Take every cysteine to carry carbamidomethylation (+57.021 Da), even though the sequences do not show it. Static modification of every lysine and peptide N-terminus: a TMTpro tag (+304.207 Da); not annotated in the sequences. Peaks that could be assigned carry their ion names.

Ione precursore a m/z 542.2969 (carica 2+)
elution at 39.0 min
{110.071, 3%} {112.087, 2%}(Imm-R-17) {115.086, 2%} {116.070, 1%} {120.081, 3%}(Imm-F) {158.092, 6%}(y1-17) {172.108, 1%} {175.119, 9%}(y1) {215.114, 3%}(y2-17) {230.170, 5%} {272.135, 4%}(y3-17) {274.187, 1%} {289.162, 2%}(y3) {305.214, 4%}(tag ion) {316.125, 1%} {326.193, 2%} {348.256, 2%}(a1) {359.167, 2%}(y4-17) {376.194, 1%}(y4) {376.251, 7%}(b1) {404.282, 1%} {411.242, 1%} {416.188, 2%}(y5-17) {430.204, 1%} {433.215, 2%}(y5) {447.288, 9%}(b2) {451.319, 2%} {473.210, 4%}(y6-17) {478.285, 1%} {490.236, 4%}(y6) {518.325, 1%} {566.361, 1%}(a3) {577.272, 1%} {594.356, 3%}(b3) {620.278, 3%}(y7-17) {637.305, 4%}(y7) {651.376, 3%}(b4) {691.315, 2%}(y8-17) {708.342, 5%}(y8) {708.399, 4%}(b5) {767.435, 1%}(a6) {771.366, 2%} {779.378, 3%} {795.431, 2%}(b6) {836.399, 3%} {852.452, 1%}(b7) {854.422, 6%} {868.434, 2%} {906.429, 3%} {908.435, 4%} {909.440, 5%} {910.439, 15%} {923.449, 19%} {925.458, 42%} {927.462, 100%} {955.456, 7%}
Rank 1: AAFGGSGGR, secure
Formula: C40[13C]7H75N13[15N]2O14 | Cleavages seen: 8 of 8 | Protein: Keratin, type II cytoskeletal 2 epidermal (KRT2, P35908) | Position in protein: 516-524 | Stretches of unproven order: none

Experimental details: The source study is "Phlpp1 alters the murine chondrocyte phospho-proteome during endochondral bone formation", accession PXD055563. Species: Mus musculus. The sample: material: chondrocytes; extract: total protein (unenriched); fraction: 05. Digestion enzyme: trypsin. Mass spectrometer used: Orbitrap Fusion Lumos.